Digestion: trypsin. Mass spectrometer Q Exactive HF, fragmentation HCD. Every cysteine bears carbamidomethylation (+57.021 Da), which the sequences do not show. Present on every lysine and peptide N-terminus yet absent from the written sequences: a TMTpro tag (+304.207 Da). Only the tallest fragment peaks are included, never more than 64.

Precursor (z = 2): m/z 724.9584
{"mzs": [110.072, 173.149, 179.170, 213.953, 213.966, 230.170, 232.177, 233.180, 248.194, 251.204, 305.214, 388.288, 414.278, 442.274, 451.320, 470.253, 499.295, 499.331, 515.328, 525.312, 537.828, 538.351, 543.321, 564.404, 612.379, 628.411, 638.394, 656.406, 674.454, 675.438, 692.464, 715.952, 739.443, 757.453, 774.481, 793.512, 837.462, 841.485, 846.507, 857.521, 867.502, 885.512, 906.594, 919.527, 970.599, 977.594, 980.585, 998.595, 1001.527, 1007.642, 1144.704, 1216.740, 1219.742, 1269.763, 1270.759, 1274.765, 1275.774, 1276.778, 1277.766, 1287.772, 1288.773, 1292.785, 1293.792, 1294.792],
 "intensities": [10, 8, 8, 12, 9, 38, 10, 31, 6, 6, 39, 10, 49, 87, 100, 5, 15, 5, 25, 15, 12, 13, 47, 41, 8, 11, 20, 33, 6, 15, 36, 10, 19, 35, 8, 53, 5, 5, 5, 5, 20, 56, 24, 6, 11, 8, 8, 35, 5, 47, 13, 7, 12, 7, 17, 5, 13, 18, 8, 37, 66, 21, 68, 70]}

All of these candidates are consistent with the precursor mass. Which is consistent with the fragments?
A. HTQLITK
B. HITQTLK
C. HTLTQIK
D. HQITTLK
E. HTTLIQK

HTLTQIK, candidate C. The matched b and y ions number 6 for A, 8 for B, 12 for C, 6 for D and 8 for E.

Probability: 0.99
Fragment ions: 110.072 immonium H, 305.214 tag ion, 414.278 a1, 442.274 b1, 451.320 y1, 515.328 a2, 525.312 b2-H2O, 543.321 b2, 564.404 y2, 628.411 a3, 638.394 b3-H2O, 656.406 b3, 674.454 y3-H2O, 675.438 y3-NH3, 692.464 y3, 715.952 p-H2O++, 739.443 b4-H2O, 757.453 b4, 793.512 y4, 857.521 a5, 867.502 b5-H2O, 885.512 b5, 906.594 y5, 970.599 a6, 980.585 b6-H2O, 998.595 b6, 1007.642 y6